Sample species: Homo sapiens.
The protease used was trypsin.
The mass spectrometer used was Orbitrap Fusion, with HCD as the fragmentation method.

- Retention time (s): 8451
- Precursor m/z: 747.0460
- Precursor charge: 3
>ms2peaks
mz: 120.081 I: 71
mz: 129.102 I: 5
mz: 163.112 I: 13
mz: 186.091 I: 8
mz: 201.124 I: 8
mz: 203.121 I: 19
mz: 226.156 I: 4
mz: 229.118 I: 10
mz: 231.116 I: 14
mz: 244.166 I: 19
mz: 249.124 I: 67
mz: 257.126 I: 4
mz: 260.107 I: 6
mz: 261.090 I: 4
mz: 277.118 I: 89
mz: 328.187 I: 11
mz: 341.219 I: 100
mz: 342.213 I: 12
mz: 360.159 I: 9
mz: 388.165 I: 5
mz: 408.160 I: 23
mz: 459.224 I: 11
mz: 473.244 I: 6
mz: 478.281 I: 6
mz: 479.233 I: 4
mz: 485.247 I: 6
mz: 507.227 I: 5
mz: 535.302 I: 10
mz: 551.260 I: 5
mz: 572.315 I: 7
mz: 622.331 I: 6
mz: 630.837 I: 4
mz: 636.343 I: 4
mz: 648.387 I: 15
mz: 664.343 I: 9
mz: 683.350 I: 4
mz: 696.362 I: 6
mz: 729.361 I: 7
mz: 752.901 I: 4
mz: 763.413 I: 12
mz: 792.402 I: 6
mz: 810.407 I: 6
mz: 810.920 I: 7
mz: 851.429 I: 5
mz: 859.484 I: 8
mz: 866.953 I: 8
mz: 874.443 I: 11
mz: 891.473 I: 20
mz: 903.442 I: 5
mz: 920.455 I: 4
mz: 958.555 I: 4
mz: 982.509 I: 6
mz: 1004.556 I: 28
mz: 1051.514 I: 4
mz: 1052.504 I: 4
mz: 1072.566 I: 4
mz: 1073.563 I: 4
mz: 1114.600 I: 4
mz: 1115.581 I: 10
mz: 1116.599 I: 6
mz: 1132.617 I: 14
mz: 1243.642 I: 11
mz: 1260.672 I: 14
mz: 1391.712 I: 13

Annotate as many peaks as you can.
y2 +PK: 244.166
y3 +P: 341.219
y4 +H: 478.281
y5 +G: 535.302
y6 +L: 648.387
y7 +D: 763.413
y8 +Q: 891.473
y9 +L: 1004.556
y10 +Q: 1132.617
y11 +Q: 1260.672
y11++: 630.837
y12 +M: 1391.712
y12++: 696.362
y13++ +L: 752.901
y14++ +D: 810.407
y15++ +L: 866.953
b2 +FE: 277.118
b3 +M: 408.160
b4 +V: 507.227
y1-H2O: 129.102
y2-H2O: 226.156
y8-NH3: 874.443
y10-H2O: 1114.600
y10-NH3: 1115.581
y11-NH3: 1243.642
y11-NH3++: 622.331
a2: 249.124
a4: 479.233
LD-CO internal: 201.124
MV-CO internal: 203.121
LD internal: 229.118
MV internal: 231.116
QQ internal: 257.126
MQ internal: 260.107
EM internal: 261.090
VLD internal: 328.187
EMV internal: 360.159
MQQ internal: 388.165
EMVL internal: 473.244
Imm-F: 120.081

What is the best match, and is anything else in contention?
- FEMVLDLMQQLQDLGHPPK | very high

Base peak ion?
Peak at m/z 341.219, assigned y3: the last 3 residues (PPK), charge 1+.

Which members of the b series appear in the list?
b2, b3 and b4.

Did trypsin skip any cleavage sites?
No, none.